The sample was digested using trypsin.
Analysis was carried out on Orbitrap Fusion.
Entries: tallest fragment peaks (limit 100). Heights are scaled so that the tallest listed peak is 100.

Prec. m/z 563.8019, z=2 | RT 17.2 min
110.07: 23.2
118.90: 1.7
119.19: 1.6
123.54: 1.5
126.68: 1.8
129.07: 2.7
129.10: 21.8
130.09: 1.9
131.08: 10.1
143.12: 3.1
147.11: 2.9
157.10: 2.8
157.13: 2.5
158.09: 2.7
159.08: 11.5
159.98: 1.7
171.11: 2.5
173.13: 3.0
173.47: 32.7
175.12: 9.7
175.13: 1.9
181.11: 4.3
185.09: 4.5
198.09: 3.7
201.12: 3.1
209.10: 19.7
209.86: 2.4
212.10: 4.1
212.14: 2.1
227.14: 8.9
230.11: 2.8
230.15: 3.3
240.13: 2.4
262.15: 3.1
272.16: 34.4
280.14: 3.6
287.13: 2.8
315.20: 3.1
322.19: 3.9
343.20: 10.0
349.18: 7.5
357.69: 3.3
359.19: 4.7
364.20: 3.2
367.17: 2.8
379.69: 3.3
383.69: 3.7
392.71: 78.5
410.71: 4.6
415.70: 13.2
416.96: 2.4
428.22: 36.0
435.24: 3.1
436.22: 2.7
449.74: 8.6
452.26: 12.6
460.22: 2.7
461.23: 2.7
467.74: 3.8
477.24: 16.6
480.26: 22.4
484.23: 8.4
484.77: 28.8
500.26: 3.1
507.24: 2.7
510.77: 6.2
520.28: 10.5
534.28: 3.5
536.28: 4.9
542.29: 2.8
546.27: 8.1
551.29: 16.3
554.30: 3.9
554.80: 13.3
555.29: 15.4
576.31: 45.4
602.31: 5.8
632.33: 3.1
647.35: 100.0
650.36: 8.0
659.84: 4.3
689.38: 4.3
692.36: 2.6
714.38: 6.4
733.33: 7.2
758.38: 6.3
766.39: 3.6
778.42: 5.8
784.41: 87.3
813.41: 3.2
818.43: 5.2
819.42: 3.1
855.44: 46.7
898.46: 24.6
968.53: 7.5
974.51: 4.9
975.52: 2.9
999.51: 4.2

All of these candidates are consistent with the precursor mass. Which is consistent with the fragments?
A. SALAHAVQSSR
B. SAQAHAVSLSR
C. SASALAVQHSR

A; SALAHAVQSSR. b and y ions matched in the spectrum: 20 for A, 7 for B and 6 for C.

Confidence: 99%
Assigned peaks:
| m/z | ion |
|---|---|
| 110.07 | immonium H |
| 131.08 | a2+ |
| 143.12 | internal AV-CO |
| 158.09 | y1-NH3+ |
| 159.08 | b2+ |
| 171.11 | internal AV |
| 175.12 | y1+ |
| 181.11 | internal AH-CO |
| 209.10 | internal AH |
| 262.15 | y2+ |
| 272.16 | b3+ |
| 280.14 | internal AHA |
| 315.20 | a4+ |
| 322.19 | internal LAH |
| 343.20 | b4+ |
| 349.18 | y3+ |
| 392.71 | y7++ |
| 428.22 | y8++ |
| 452.26 | a5+ |
| 467.74 | b10-H2O++ |
| 477.24 | y4+ |
| 480.26 | b5+ |
| 484.77 | y9++ |
| 520.28 | y10++ |
| 551.29 | b6+ |
| 554.80 | precursor-H2O++ |
| 555.29 | precursor-H2O++ isotope |
| 576.31 | y5+ |
| 647.35 | y6+ |
| 650.36 | b7+ |
| 766.39 | y7-H2O+ |
| 778.42 | b8+ |
| 784.41 | y7+ |
| 855.44 | y8+ |
| 968.53 | y9+ |